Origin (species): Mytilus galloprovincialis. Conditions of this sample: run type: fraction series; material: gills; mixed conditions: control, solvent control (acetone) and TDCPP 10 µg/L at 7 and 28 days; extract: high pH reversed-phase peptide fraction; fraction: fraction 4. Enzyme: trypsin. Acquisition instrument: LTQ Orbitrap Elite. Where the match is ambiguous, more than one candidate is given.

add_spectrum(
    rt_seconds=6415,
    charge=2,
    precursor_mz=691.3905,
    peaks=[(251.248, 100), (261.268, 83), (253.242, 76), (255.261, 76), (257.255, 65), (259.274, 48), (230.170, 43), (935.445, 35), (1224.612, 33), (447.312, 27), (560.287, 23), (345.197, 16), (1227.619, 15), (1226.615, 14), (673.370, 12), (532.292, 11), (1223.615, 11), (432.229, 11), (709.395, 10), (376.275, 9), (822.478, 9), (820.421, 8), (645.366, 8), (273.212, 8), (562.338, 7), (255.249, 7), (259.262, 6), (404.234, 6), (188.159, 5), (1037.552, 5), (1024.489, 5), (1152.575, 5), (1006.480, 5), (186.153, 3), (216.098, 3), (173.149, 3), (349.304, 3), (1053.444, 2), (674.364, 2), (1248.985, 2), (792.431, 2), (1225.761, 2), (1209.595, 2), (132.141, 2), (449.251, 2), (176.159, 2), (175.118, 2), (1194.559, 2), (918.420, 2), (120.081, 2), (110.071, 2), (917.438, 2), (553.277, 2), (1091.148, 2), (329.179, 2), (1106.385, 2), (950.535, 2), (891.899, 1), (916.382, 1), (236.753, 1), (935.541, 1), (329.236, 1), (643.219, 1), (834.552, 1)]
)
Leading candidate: [+229.1629]-DSQLFDAK[+229.1629]
ID confidence: firm
Precursor error: +0.7 ppm; Bond coverage: 7 of 7; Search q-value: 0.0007; Protein: Uncharacterized protein (MGAL_10B076897, A0A8B6DI09); Location: 235-242; Observed mass: 1380.766 Da
Assigned peaks:
immonium F	120.081
tag ion	230.170
b1	345.197
y1	376.275
a2	404.234
b2	432.229
y2	447.312
a3	532.292
b3	560.287
y3	562.338
b4	673.370